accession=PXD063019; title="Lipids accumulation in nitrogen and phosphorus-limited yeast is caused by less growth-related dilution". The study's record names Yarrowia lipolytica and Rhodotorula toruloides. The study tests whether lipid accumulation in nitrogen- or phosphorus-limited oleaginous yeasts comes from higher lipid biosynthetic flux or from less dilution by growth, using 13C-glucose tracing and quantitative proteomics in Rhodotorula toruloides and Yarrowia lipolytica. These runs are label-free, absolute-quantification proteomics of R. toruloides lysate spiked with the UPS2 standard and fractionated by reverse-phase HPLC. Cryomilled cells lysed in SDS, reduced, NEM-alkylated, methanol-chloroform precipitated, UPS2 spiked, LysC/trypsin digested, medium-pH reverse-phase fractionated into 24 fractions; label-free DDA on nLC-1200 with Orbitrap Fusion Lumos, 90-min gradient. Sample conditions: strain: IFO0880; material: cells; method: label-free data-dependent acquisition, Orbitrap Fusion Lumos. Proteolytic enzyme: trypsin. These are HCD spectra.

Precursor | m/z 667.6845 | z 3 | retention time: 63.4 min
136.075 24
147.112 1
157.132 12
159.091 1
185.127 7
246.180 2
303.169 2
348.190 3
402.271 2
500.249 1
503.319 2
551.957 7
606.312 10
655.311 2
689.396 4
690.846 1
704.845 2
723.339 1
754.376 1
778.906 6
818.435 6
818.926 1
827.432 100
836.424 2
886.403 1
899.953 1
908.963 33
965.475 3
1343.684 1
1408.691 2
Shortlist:
- ALYPGRPEEGIEWTGVVK: 0.99
Modifications: none | Error: -2.5 ppm | Explained intensity: 93% | Bond coverage: 10 of 17 | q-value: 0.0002 | Neutral mass: 2000.032 Da | Order not fixed by the main ion series: A1-L2, G5-R6, P7-I11, G15-V16
Fragment assignments:
mz,ion
827.432,y15²⁺
908.963,y16²⁺
136.075,immonium Y
157.132,a2
606.312,y16³⁺
185.127,b2
551.957,y15³⁺
818.435,y7
778.906,y14²⁺
689.396,y6
348.190,b3
246.180,y2
402.271,y4
503.319,y5
899.953,y16-H2O²⁺
147.112,y1
818.926,y15-NH3²⁺
1343.684,y12
159.091,immonium W